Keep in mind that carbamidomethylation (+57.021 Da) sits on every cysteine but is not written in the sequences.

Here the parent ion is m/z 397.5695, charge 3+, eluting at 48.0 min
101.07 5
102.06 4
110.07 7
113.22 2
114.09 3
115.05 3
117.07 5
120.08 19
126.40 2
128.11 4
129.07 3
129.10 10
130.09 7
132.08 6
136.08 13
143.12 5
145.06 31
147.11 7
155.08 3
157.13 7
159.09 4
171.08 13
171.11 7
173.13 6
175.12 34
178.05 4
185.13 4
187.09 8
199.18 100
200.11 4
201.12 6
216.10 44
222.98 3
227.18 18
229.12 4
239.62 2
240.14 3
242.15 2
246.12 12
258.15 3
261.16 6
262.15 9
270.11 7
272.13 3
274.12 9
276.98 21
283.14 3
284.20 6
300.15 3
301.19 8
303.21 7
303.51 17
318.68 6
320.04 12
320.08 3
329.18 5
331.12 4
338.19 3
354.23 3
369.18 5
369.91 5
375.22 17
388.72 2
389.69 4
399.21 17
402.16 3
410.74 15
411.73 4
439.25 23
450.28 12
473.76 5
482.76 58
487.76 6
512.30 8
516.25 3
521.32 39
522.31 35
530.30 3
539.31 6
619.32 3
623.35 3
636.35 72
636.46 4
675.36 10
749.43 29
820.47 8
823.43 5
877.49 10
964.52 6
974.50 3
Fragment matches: int GA-CO at 101.07, int SG-CO at 117.07, Imm-F at 120.08, int GA at 129.07, int SG at 145.06, int AL-CO at 157.13, int LS-CO at 173.13, y1 at 175.12, int AL at 185.13, a2 at 199.18, int LS at 201.12, int SGA at 216.10, b2 at 227.18, int LD at 229.12, int LSG-H2O at 240.14, int GAL at 242.15, int LSG at 258.15, y4 2+ at 261.16, int ALD at 300.15, y2 at 303.21, y5 2+ at 318.68, int LSGA at 329.18, y6 2+ at 375.22, y7 2+ at 410.74, y8 2+ at 439.25, y3 at 450.28, y9-H2O 2+ at 473.76, y9 2+ at 482.76, y4 at 521.32, y10-H2O 2+ at 530.30, y10 2+ at 539.31, y5-NH3 at 619.32, y5 at 636.35, y6 at 749.43, y7 at 820.47, y8 at 877.49, y9 at 964.52
Match: LLSGALDAFKR (99%)
Modifications: none
Monoisotopic mass: 1189.6819 Da
Intensity explained: 64%
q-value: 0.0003
Observed mass: 1189.687 Da
Stretches of unproven order: none

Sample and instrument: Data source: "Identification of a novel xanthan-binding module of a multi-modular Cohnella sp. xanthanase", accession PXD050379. Sample: Cohnella sp. Sample details: strain: 56 VKM B-36720; genome: JAZDQE000000000; material: culture supernatant (secretome); extract: in-gel tryptic digest. Digest: trypsin. Data were collected with HCD fragmentation on Q Exactive HF.